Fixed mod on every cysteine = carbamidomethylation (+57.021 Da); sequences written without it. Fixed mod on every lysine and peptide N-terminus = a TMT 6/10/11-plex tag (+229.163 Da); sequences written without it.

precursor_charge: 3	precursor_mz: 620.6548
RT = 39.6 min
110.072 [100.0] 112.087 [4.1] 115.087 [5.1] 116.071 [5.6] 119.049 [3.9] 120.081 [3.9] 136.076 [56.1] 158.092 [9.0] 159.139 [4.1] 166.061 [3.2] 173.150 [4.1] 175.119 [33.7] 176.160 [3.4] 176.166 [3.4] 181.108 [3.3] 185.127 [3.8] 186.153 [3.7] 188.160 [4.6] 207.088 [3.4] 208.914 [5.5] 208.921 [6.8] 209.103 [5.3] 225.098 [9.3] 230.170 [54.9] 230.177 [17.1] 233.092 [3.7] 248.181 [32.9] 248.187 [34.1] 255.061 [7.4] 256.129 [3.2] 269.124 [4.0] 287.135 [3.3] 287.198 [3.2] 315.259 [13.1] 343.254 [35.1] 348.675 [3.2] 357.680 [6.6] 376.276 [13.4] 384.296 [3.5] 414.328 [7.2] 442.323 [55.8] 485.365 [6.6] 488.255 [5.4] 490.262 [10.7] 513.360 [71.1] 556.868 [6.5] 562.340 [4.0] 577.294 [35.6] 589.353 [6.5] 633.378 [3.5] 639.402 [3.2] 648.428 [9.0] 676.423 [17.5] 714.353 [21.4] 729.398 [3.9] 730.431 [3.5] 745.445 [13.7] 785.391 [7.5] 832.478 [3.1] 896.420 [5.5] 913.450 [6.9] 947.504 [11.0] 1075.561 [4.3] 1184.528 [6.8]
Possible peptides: {"LVAYS[Dehydrated]SDQAHSSVER": "uncertain", "LVAYSS[Dehydrated]DQAHSSVER": "outside chance"}
Protein match: Aromatic-L-amino-acid decarboxylase (DDC, P20711); Species: Homo sapiens; Neutral mass: 1858.943 Da
Ions assigned for the leading candidate: 110.072 (H immonium), 112.087 (R-NH3 immonium), 136.076 (Y immonium), 158.092 (y1-NH3+), 175.119 (y1+), 181.108 (internal AH-CO), 207.088 (internal HS-H2O), 209.103 (internal AH), 225.098 (internal HS), 230.170 (intact tag), 233.092 (internal YS[Dehydrated]), 287.135 (y2-NH3+), 315.259 (a1+), 343.254 (b1+), 348.675 (y6-H2O++), 357.680 (y6++), 414.328 (a2+), 442.323 (b2+), 485.365 (a3+), 490.262 (y4+), 513.360 (b3+), 577.294 (y5+), 648.428 (a4+), 676.423 (b4+), 714.353 (y6+), 745.445 (b5+), 785.391 (y7+), 832.478 (b6+), 896.420 (y8-NH3+), 913.450 (y8+), 947.504 (b7+), 1075.561 (b8+), 1184.528 (y11+)

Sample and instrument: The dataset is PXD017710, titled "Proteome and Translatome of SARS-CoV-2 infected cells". Origin (species): Homo sapiens. Sample conditions: run type: fraction series; material: cells; fraction: 8. Protease for the digest: trypsin. Run on Q Exactive HF, fragmented with HCD.